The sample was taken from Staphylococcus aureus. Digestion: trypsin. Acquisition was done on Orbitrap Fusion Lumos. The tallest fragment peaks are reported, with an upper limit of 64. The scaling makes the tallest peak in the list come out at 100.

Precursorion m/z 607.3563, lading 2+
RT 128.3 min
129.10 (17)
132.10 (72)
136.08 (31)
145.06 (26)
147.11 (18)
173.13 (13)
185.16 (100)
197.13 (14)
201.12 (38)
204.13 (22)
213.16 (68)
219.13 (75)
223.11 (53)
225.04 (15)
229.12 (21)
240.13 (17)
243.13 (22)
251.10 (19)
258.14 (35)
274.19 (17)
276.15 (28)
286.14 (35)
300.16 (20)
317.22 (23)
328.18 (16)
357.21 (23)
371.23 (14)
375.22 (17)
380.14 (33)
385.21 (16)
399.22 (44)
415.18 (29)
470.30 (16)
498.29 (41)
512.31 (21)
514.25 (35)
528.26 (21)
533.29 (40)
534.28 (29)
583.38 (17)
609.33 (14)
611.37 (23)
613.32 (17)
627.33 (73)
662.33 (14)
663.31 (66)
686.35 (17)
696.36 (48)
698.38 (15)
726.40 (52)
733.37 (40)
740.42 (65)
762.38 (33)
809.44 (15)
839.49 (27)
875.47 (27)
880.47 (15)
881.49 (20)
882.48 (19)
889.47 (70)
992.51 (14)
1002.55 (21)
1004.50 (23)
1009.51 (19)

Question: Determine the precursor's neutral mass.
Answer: It is 1212.698 Da, since (m/z − 1.00728) × 2 gives that value.

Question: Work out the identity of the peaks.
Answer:
185.16 a2
219.13 y2
132.10 y1
213.16 b2
740.42 b7
399.22 LDGI internal
498.29 b5
201.12 y2-18
258.14 y3-18
286.14 LDG internal
415.18 DGIE internal
276.15 y3
839.49 b8
357.21 y4-18
611.37 b6
300.16 GIE internal
375.22 y4
583.38 a6
328.18 VLD internal
470.30 a5
385.21 VLDG internal

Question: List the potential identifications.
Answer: LVLDGIEVVGSL
Est. probability: 0.99

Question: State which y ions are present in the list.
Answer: y1, y2, y3 and y4.